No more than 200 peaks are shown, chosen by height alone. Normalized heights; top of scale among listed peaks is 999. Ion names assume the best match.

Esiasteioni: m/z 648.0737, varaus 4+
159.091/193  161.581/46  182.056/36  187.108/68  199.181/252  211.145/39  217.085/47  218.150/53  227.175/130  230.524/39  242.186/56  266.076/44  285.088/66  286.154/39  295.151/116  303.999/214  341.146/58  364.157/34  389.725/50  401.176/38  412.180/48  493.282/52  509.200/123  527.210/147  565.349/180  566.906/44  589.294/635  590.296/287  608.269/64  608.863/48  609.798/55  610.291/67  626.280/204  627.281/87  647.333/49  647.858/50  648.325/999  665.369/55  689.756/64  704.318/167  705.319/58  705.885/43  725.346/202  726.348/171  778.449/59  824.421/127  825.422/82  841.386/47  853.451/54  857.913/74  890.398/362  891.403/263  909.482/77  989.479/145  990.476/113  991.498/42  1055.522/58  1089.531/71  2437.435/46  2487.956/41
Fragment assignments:
m/z 218.150: y2
m/z 565.349: y5
m/z 1055.522: y9
m/z 609.798: y10++
m/z 242.186: b2
m/z 665.369: b6
m/z 778.449: b7
m/z 389.725: b7++
m/z 909.482: b8
Proposed peptide: LKPNPDLMFTDVYDEM[Oxidation]VPHIAK
Certainty: 90%
Runners-up: -
Molecular formula: C117H181N27O35S2
Precursor error: +0.1 ppm
Share of listed intensity explained: 9%

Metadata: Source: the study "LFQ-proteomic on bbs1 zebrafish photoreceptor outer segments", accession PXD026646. Species of origin: Danio rerio. Recorded for this sample: material: photoreceptor outer segments (retina); genotype: bbs1 knockout; time: adult, 5 months; extract: sucrose gradient enriched outer segments. Proteolytic enzyme: trypsin. MS instrument: Q Exactive HF | fragmentation: HCD.